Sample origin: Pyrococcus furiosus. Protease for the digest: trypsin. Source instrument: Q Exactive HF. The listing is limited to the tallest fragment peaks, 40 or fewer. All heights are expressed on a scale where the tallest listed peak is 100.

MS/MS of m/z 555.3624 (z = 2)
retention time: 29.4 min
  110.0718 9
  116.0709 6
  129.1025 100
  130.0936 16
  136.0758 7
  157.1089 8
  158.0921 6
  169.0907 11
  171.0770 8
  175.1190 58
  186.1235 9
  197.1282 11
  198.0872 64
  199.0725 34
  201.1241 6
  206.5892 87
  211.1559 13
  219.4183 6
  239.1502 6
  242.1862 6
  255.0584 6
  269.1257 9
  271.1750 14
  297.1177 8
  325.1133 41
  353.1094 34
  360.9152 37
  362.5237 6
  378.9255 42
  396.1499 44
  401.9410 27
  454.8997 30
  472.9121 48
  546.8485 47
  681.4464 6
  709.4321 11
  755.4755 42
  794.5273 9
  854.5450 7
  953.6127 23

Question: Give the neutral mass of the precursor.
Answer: 1108.710 Da [(m/z − 1.00728) × 2].

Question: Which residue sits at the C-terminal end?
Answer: Arginine (R)

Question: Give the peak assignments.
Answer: y1 (175.1190), y7 (755.4755), y8 (854.5450), y9 (953.6127), b7 (709.4321), y1-H2O (157.1089), y1-NH3 (158.0921), y2-NH3 (271.1750), b2-NH3 (239.1502), p-NH3^2+ (546.8485)

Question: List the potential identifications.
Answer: RVVPVGTILR (prob. 0.99)

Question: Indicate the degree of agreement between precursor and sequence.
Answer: The calculated m/z is 555.3613, so the error is +2.0 ppm.

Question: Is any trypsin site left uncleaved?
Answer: The count is 1, after R1.

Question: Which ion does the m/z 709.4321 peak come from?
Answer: The identity of the m/z 709.4321 peak is b7: the first 7 residues (RVVPVGT), charge 1+.

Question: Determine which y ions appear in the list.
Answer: y1, y7, y8 and y9.